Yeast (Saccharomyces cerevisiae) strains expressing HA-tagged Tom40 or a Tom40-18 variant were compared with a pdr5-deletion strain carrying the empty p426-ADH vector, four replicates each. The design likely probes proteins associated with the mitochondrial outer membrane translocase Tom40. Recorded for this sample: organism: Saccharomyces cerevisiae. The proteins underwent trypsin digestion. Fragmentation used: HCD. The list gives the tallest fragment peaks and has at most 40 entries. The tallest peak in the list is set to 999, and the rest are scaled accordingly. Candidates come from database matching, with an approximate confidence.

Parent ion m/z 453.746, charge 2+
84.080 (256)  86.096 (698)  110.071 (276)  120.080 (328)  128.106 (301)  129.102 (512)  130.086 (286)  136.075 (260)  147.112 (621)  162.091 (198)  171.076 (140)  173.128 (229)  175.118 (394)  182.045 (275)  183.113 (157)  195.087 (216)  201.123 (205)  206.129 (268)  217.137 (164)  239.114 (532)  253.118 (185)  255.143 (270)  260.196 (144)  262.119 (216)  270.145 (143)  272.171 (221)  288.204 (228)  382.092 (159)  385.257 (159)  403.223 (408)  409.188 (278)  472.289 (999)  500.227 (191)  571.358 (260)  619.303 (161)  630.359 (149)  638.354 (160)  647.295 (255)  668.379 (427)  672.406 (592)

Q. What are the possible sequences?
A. THFNFIK - 98%

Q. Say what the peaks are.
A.
* 84.080 = imm(K-NH3)
* 86.096 = imm(L/I)
* 110.071 = imm(H)
* 120.080 = imm(F)
* 129.102 = y1-H2O
* 130.086 = y1-NH3
* 147.112 = y1
* 239.114 = b2
* 260.196 = y2
* 403.223 = y6^2
* 409.188 = internal FNF
* 500.227 = b4
* 619.303 = a5
* 647.295 = b5
* 668.379 = y5

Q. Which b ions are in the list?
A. b2, b4 and b5.